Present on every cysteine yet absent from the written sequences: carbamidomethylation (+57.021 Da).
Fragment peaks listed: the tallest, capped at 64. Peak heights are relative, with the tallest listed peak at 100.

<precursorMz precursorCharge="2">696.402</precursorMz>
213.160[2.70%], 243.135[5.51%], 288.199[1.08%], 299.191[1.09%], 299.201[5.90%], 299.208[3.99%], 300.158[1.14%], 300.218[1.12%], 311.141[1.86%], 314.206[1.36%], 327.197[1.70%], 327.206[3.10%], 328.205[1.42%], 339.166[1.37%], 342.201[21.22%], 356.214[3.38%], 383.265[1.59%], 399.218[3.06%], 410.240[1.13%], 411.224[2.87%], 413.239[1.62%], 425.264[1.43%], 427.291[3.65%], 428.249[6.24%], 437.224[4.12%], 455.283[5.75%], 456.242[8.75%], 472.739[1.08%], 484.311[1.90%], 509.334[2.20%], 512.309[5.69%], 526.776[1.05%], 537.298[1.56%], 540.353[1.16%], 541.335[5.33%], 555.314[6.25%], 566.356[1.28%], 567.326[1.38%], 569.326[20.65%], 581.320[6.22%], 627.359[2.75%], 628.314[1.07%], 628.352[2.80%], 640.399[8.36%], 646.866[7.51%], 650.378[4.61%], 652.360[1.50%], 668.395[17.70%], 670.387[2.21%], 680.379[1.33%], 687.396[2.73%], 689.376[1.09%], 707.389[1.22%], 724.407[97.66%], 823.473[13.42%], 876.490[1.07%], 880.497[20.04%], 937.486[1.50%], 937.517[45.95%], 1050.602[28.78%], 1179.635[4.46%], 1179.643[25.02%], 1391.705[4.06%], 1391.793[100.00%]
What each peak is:
* 288.199 = y2 +IR
* 425.264 = y3 +H
* 627.359 = y5 +TT
* 724.407 = y6 +P
* 823.473 = y7 +V
* 880.497 = y8 +G
* 937.517 = y9 +G
* 1050.602 = y10 +L
* 1179.643 = y11 +E
* 646.866 = y12^2 +L
* 213.160 = b2 +VL
* 342.201 = b3 +E
* 455.283 = b4 +L
* 512.309 = b5 +G
* 569.326 = b6 +G
* 668.395 = b7 +V
* 707.389 = y6-NH3
* 581.320 = y11-H2O^2
* 650.378 = b7-H2O
* 314.206 = a3
* 427.291 = a4
* 484.311 = a5
* 541.335 = a6
* 640.399 = a7
* 687.396 = p-H2O^2
* 1391.793 = p
* 243.135 = LE internal
* 356.214 = LEL internal
* 413.239 = LELG internal
Likeliest peptide: VLELGGVPTTHIR
Confidence in the match: almost certain
Modified residues: none
Formula: C62H106N18O18
Calculated monoisotopic mass: 1390.7932 Da
Bonds covered: 10 of 12
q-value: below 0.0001
Protein: Cysteine--tRNA ligase (cysS, B2UQX2)
Protein positions: 53-65
Organism: Akkermansia muciniphila
Order not fixed by the main ion series: I12-R13

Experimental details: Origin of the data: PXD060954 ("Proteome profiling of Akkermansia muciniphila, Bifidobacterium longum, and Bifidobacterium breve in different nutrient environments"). The material is from Akkermansia muciniphila ATCC BAA-835. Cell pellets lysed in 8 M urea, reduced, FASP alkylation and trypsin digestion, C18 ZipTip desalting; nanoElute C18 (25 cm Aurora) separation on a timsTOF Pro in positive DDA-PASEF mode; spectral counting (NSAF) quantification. Conditions of this sample: strain: ATCC BAA-835; treatment: monoculture; medium: BHI base medium; material: cell pellet; time: 24 h. Digestion protease: trypsin. Data acquired on timsTOF Pro.